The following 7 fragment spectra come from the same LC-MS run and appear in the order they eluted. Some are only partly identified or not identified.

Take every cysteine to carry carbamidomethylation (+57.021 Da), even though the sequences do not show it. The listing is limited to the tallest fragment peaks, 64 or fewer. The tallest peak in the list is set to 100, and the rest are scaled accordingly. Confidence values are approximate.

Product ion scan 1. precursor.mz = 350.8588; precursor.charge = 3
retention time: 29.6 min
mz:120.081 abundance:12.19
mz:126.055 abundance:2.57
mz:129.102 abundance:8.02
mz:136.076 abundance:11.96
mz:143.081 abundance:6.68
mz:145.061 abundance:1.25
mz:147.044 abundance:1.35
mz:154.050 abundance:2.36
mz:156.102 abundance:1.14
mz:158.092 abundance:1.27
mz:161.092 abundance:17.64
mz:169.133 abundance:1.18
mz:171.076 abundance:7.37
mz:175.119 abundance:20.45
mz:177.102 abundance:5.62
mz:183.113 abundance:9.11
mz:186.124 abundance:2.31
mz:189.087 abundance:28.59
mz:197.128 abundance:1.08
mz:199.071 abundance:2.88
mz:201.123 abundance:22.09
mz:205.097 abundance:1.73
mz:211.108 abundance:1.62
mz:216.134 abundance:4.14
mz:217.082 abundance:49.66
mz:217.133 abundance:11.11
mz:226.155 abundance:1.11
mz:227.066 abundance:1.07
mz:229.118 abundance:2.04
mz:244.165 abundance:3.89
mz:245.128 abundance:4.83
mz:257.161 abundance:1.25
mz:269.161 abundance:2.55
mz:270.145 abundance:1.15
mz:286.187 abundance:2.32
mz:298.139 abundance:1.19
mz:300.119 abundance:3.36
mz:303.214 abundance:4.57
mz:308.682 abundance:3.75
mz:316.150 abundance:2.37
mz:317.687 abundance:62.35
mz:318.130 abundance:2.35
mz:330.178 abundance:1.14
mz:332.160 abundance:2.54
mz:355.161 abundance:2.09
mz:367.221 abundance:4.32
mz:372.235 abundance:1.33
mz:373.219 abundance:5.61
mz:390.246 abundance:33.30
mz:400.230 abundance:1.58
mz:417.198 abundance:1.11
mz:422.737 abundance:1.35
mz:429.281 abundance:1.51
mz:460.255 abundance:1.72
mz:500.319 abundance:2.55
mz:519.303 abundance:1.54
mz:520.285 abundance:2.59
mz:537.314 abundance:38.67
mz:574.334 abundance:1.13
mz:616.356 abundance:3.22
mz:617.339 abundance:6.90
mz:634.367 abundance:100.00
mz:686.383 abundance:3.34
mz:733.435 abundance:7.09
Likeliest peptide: TSEVPFSKR
Confidence: 0.99
Assignments: 120.08 [F immonium] | 158.09 [y1-NH3] | 161.09 [a2] | 169.13 [internal VP-CO] | 171.08 [b2-H2O] | 175.12 [y1] | 189.09 [b2] | 197.13 [internal VP] | 199.07 [internal SE-H2O] | 201.12 [internal EV-CO] | 211.11 [internal EV-H2O] | 216.13 [internal SK] | 217.08 [internal SE] | 217.13 [internal PF-CO] | 229.12 [internal EV] | 245.13 [internal PF] | 269.16 [y4(2+)] | 286.19 [y2-NH3] | 298.14 [internal SEV-H2O] | 300.12 [b3-H2O] | 303.21 [y2] | 308.68 [y5-H2O(2+)] | 316.15 [internal SEV] | 317.69 [y5(2+)] | 318.13 [b3] | 332.16 [internal PFS] | 367.22 [y6(2+)] | 372.24 [y3-H2O] | 373.22 [y3-NH3] | 390.25 [y3] | 417.20 [b4] | 422.74 [y7-H2O(2+)] | 460.26 [internal PFSK] | 519.30 [y4-H2O] | 520.29 [y4-NH3] | 537.31 [y4] | 616.36 [y5-H2O] | 617.34 [y5-NH3] | 634.37 [y5] | 733.44 [y6]

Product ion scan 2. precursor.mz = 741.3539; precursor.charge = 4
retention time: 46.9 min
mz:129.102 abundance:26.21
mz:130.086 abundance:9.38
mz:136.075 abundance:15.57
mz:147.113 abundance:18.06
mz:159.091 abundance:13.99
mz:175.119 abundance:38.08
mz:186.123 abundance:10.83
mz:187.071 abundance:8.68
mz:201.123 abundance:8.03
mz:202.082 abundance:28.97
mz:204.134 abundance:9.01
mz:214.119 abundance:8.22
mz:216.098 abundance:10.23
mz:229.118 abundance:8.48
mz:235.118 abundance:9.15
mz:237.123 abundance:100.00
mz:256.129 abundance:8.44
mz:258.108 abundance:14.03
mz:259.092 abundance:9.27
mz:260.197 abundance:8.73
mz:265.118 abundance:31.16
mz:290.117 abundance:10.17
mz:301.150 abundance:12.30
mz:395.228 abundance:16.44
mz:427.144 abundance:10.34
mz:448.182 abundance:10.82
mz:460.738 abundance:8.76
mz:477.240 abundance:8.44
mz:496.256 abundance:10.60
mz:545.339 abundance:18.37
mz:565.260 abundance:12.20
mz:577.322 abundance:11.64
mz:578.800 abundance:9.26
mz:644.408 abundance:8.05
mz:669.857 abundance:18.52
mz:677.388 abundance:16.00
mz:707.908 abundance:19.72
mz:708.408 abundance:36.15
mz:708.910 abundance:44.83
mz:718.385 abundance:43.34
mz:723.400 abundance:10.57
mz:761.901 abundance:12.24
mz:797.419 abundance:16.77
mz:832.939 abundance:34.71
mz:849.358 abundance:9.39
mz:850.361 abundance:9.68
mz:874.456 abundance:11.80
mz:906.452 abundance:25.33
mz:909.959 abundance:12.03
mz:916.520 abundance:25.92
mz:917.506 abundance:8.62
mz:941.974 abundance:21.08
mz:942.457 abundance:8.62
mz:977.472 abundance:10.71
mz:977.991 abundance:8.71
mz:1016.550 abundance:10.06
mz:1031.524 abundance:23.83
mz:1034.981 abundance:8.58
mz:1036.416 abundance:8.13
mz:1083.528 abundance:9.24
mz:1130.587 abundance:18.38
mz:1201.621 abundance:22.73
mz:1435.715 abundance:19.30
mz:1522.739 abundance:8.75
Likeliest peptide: TYSNVEEADAAM(+15.99)AASPHAVDGNTVELKR
Confidence: 0.90
Assignments: 136.08 [Y immonium] | 175.12 [y1] | 186.12 [internal NV-CO] | 187.07 [internal AD] | 201.12 [internal TV] | 202.08 [internal SN] | 214.12 [internal NV] | 216.10 [internal NT] | 229.12 [internal VE] | 235.12 [internal PH] | 237.12 [a2] | 256.13 [internal ASP] | 258.11 [internal ADA] | 259.09 [internal EE] | 265.12 [b2] | 290.12 [internal AAM(+15.99)] | 301.15 [internal SNV] | 448.18 [b4-H2O] | 545.34 [y4] | 565.26 [b5] | 644.41 [y5] | 669.86 [y12(2+)] | 718.39 [y13(2+)] | 761.90 [y14(2+)] | 797.42 [y15(2+)] | 832.94 [y16(2+)] | 874.46 [y17-CH4SO(2+)] | 906.45 [y17(2+)] | 916.52 [y8] | 941.97 [y18(2+)]

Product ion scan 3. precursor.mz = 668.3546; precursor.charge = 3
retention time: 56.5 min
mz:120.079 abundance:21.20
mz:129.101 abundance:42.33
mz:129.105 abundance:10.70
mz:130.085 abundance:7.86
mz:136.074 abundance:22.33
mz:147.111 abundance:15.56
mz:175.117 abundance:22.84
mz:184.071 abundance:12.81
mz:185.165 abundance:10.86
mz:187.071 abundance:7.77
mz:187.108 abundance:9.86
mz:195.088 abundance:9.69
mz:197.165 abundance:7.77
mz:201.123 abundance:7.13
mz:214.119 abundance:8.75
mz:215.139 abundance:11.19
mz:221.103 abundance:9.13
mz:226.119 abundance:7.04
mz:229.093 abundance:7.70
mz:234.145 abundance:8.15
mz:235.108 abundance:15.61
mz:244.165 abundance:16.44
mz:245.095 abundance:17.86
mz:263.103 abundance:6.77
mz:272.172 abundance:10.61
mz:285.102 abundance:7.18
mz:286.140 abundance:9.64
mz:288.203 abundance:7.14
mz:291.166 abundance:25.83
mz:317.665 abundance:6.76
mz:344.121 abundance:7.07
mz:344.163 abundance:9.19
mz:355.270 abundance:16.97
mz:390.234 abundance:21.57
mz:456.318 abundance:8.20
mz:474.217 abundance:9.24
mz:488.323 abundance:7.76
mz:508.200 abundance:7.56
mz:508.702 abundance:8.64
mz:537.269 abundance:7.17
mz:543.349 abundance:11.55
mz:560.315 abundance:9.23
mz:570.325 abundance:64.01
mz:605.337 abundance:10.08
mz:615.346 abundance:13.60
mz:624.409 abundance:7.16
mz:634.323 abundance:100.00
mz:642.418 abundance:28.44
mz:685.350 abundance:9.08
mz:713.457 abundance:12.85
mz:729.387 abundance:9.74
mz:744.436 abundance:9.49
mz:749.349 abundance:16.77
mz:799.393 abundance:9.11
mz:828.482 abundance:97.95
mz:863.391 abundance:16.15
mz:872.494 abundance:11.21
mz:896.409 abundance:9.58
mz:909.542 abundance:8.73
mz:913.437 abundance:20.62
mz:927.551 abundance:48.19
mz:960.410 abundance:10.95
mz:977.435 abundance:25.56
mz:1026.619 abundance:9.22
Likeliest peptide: KLITSVADVVNNDPM(+15.99)VGSK
Confidence: 0.99
Assignments: 129.10 [y1-H2O] | 130.09 [y1-NH3] | 147.11 [y1] | 187.07 [internal AD] | 187.11 [y4-NH3(2+)] | 214.12 [internal VN] | 215.14 [internal IT] | 229.09 [internal NN] | 234.15 [y2] | 245.10 [internal PM(+15.99)] | 286.14 [internal VAD] | 291.17 [y3] | 317.67 [y6(2+)] | 344.12 [internal NND] | 344.16 [internal PM(+15.99)V] | 355.27 [b3] | 390.23 [y4] | 456.32 [b4] | 537.27 [y5] | 543.35 [b5] | 570.33 [y6-CH4SO] | 624.41 [b6-H2O] | 634.32 [y6] | 642.42 [b6] | 685.35 [y7-CH4SO] | 713.46 [b7] | 749.35 [y7] | 799.39 [y8-CH4SO] | 828.48 [b8] | 863.39 [y8] | 909.54 [b9-H2O] | 913.44 [y9-CH4SO] | 927.55 [b9] | 960.41 [y9-NH3] | 977.44 [y9] | 1026.62 [b10]

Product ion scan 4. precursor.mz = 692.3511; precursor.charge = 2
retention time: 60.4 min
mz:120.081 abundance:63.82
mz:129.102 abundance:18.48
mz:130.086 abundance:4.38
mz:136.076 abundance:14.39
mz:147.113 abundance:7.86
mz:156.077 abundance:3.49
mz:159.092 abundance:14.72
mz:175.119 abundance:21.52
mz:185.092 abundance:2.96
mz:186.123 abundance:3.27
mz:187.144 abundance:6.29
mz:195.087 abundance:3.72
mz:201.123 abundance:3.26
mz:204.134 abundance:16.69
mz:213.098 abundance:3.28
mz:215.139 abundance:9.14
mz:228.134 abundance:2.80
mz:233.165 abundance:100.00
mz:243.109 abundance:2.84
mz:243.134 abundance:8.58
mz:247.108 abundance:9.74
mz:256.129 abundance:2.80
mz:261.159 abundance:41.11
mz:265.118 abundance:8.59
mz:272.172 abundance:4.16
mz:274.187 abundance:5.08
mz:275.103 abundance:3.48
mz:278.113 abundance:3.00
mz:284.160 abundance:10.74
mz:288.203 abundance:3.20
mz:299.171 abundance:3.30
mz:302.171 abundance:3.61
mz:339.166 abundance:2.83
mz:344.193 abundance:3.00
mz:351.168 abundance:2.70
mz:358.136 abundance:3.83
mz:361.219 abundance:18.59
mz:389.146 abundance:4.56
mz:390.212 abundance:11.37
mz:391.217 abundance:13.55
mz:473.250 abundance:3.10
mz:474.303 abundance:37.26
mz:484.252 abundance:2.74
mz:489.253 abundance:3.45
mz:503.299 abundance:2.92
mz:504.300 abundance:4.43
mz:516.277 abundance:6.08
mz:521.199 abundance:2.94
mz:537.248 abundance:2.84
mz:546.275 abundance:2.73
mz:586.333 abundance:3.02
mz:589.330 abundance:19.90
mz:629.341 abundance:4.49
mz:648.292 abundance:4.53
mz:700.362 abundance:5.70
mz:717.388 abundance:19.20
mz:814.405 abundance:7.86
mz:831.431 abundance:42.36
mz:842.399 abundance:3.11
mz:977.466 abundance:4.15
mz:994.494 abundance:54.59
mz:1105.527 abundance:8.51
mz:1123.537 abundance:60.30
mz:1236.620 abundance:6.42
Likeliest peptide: FLEYNQDLSVR
Confidence: 0.99
Assignments: 120.08 [F immonium] | 136.08 [Y immonium] | 175.12 [y1] | 201.12 [internal LS] | 215.14 [internal LE-CO] | 233.17 [a2] | 243.11 [internal NQ] | 243.13 [internal LE] | 261.16 [b2] | 274.19 [y2] | 278.11 [internal YN] | 344.19 [y3-NH3] | 358.14 [internal NQD] | 361.22 [y3] | 474.30 [y4] | 521.20 [internal YNQD] | 589.33 [y5] | 700.36 [y6-NH3] | 717.39 [y6] | 814.41 [y7-NH3] | 831.43 [y7] | 977.47 [y8-NH3] | 994.49 [y8] | 1105.53 [y9-H2O] | 1123.54 [y9] | 1236.62 [y10]

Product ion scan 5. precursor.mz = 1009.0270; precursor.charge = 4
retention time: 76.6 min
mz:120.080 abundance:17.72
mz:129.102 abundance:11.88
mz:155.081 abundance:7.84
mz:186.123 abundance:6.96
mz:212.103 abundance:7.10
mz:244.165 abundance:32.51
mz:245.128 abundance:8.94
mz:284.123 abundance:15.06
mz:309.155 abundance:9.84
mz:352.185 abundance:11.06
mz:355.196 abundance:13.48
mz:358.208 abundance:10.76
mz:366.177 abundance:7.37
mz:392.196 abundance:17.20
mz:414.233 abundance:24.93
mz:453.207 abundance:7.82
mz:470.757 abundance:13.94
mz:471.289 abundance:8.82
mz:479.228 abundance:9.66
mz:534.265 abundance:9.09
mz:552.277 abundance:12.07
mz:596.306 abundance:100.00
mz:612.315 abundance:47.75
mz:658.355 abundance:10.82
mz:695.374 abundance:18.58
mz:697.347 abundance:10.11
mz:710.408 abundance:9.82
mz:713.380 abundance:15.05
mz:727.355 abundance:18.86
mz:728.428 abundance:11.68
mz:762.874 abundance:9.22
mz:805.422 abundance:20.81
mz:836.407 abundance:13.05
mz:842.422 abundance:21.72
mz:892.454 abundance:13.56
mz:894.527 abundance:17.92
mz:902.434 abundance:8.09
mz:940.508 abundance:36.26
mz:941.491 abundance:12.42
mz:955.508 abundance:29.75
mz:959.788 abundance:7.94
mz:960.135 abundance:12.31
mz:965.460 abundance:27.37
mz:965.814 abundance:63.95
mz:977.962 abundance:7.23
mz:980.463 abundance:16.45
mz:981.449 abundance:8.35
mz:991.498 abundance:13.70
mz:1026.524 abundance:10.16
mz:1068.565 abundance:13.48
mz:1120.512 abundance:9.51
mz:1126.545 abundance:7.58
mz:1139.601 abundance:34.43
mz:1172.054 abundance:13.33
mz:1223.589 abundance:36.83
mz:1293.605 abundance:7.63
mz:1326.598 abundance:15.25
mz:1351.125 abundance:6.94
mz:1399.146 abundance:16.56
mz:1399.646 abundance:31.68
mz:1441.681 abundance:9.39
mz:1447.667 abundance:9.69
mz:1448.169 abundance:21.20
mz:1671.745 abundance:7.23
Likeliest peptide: ASSPEKIEILAPPNGSVPGDRITFDAFPGEPDKELNPK
Confidence: 0.60
Runners-up: none of these (0.40)
Assignments: 120.08 [F immonium] | 129.10 [y1-H2O] | 244.17 [y2] | 284.12 [internal PGE] | 309.16 [internal PPN] | 355.20 [internal PEK] | 358.21 [y3] | 366.18 [internal PPNG] | 453.21 [internal PPNGS] | 470.76 [y8(2+)] | 471.29 [y4] | 552.28 [internal PPNGSV] | 612.32 [y11(2+)] | 695.37 [b7-H2O] | 697.35 [internal PDKELN] | 710.41 [internal PEKIEI] | 713.38 [b7] | 728.43 [y6] | 842.42 [b8] | 940.51 [y8] | 955.51 [b9]

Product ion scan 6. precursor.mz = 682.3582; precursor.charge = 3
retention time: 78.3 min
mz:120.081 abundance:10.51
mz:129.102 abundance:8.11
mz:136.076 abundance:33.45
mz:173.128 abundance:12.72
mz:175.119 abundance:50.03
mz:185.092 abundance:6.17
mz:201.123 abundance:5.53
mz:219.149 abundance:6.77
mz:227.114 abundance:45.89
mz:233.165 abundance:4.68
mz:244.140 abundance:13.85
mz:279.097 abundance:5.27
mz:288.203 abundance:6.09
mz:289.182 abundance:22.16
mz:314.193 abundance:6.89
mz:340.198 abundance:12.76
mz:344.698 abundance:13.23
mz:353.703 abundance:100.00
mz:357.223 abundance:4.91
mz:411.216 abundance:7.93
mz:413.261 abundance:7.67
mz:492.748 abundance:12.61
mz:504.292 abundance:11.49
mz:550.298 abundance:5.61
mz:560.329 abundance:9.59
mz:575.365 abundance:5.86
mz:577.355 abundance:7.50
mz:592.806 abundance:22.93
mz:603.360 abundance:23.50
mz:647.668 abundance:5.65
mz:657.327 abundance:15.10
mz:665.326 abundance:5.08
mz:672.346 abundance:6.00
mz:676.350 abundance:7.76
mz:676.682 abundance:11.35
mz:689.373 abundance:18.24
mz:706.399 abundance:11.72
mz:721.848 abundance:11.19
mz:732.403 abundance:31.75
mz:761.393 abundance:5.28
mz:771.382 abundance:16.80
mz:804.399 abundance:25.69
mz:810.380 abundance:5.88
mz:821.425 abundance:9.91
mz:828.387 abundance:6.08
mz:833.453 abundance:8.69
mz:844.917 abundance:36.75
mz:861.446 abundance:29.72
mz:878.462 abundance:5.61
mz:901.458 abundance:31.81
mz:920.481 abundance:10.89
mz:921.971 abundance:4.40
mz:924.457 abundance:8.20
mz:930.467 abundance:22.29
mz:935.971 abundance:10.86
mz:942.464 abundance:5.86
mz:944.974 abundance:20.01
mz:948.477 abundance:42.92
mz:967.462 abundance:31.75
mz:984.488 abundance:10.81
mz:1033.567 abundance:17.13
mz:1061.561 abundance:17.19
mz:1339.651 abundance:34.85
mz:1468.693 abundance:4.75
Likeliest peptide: SRIFVEESIYDEFVRR
Confidence: 0.99
Assignments: 120.08 [F immonium] | 136.08 [Y immonium] | 173.13 [internal SI-CO] | 175.12 [y1] | 201.12 [internal SI] | 227.11 [b2-NH3] | 244.14 [b2] | 279.10 [internal YD] | 289.18 [y4(2+)] | 314.19 [y2-NH3] | 340.20 [b3-NH3] | 344.70 [y5-H2O(2+)] | 353.70 [y5(2+)] | 357.22 [b3] | 411.22 [y6(2+)] | 413.26 [y3-NH3] | 492.75 [y7(2+)] | 504.29 [b4] | 560.33 [y4-NH3] | 575.37 [a5] | 577.36 [y4] | 592.81 [y9(2+)] | 603.36 [b5] | 657.33 [y10(2+)] | 676.35 [parent-H2O(3+)] | 676.68 [parent-NH3(3+)] | 689.37 [y5-NH3] | 706.40 [y5] | 721.85 [y11(2+)] | 732.40 [b6] | 771.38 [y12(2+)] | 804.40 [y6-NH3] | 821.43 [y6] | 833.45 [a7] | 844.92 [y13(2+)] | 861.45 [b7] | 901.46 [y14(2+)] | 920.48 [a8] | 930.47 [b8-H2O] | 935.97 [b15(2+)] | 948.48 [b8] | 967.46 [y7-NH3] | 984.49 [y7] | 1033.57 [a9] | 1061.56 [b9] | 1339.65 [b11] | 1468.69 [b12]

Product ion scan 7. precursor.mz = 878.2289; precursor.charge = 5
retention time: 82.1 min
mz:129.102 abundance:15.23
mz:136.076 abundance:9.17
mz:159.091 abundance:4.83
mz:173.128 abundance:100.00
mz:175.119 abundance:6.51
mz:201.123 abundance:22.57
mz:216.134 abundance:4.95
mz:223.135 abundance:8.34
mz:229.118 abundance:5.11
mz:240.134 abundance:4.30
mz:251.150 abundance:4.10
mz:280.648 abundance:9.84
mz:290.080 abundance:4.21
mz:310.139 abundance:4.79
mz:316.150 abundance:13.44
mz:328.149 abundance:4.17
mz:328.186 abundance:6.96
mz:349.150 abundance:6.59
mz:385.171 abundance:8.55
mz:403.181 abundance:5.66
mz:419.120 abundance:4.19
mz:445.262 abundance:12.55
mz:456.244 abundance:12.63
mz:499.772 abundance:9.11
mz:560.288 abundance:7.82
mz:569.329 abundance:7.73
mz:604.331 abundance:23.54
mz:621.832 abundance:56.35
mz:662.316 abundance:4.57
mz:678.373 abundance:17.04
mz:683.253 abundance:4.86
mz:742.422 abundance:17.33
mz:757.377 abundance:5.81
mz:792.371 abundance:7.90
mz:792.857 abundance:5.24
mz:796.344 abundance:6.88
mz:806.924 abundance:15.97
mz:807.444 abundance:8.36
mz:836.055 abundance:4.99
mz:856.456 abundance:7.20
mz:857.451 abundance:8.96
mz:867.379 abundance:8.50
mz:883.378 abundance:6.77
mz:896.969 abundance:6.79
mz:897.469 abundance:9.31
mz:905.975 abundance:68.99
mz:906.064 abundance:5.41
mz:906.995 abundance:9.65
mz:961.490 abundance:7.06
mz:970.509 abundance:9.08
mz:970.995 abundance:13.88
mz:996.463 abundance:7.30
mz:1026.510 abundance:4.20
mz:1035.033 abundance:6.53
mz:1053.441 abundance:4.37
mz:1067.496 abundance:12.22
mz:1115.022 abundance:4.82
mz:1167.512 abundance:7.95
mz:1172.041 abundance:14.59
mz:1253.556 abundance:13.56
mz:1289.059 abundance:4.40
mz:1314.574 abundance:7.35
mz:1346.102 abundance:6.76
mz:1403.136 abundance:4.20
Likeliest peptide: SIDSVEDHLAWSKDINAYNCEEPTEKLPFPIIDDRNR
Confidence: 0.99
Assignments: 136.08 [Y immonium] | 159.09 [W immonium] | 173.13 [a2] | 175.12 [y1] | 201.12 [b2] | 216.13 [internal SK] | 223.14 [y3(2+)] | 229.12 [internal ID] | 251.15 [internal HL] | 280.65 [y4(2+)] | 290.08 [internal CE] | 310.14 [internal EPT-H2O] | 316.15 [b3] | 328.15 [internal EPT] | 349.15 [internal NAY] | 385.17 [b4-H2O] | 403.18 [b4] | 419.12 [internal CEE] | 445.26 [y3] | 456.24 [internal PTEK] | 499.77 [y8(2+)] | 560.29 [y4] | 569.33 [internal PTEKL] | 604.33 [y15(3+)] | 621.83 [y10(2+)] | 678.37 [y11(2+)] | 742.42 [y12(2+)] | 792.37 [b14(2+)] | 883.38 [b8] | 970.51 [y16(2+)] | 996.46 [b9] | 1035.03 [y17(2+)] | 1067.50 [b10] | 1289.06 [b22(2+)]

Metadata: The sample was obtained from Homo sapiens. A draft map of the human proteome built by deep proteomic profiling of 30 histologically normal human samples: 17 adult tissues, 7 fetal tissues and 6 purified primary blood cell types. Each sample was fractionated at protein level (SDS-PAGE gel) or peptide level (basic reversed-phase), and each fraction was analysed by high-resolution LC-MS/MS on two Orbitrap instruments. Sample conditions: clinical group: histologically normal; time: fetal; material: liver; extract: basic reversed-phase peptide fractionation; method: basic reversed-phase fractionation, LTQ Orbitrap Elite; fraction: 34. The fragmentation method was HCD.